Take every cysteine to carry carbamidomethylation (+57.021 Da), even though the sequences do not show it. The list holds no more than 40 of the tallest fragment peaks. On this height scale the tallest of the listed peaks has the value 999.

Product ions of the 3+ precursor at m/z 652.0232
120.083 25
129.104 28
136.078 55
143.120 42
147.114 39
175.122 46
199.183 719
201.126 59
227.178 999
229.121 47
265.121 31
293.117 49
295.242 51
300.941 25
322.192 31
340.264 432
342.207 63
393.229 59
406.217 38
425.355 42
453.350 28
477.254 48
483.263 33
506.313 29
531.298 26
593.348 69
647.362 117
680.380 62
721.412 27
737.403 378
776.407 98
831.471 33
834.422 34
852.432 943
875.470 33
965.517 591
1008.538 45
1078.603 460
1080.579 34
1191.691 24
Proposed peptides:
* SMIGHLLGAAGAVEGIACVK	0.90
Monoisotopic mass: 1953.0176 Da | Mass error: +15.4 ppm | Explained intensity: 7% | Bonds covered: 7 of 19 | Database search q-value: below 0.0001 | Taxon: Carnobacterium divergens
Fragment annotation: 647.362: y6; 776.407: y7; 477.254: y4; 1008.538: b11; 147.114: y1; 406.217: y3; 875.470: y8; 129.104: y1-H2O
Apparently also in the isolation window: LLLIDGSSIAFR (2+, m/z 652.89): 175.122: y1; 227.178: b2; 322.192: y2; 340.264: b3; 393.229: y3; 453.350: b4; 506.313: y4; 593.348: y5; 680.380: y6; 737.403: y7; 852.432: y8; 965.517: y9; 1078.603: y10; 1191.691: y11

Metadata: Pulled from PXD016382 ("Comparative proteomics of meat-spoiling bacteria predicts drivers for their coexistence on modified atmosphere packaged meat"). Digestion enzyme: trypsin. Mass spectrometer Q Exactive HF-X, fragmentation HCD.